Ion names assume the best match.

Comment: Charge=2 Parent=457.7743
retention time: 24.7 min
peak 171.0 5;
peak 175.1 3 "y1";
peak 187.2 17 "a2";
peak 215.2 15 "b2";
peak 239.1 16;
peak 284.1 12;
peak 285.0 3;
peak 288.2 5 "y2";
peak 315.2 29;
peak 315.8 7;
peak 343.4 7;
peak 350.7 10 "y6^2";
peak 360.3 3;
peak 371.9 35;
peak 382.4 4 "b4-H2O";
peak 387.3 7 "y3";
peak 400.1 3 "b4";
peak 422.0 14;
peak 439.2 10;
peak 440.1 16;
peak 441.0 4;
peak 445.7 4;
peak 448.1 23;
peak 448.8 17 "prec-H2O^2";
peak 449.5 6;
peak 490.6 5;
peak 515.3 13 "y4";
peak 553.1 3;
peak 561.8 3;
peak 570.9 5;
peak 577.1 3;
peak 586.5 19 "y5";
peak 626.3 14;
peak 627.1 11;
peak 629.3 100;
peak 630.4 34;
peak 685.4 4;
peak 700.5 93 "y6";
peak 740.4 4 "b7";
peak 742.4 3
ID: TLNAQVLR
Confidence in the match: 99%
Lower-ranked matches: n/a
Mods: none
Formula: C39H71N13O12
Mass error: -0.5 ppm
Backbone bonds with an ion: 6 of 7
Residues whose order the peaks leave open: T1-L2

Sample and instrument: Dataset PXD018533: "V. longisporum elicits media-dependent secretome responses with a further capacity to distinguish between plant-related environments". Species: Verticillium longisporum. Conditions of this sample: strain: Vl43; material: culture supernatant (exoproteome); medium: simulated xylem medium; time: 4 days in test medium after 4 days pre-culture. The enzyme used for digestion was trypsin. The peptide ions were fragmented by CID; the mass spectrometer was LTQ Orbitrap Velos. Fragment m/z values are accurate only to about 0.5.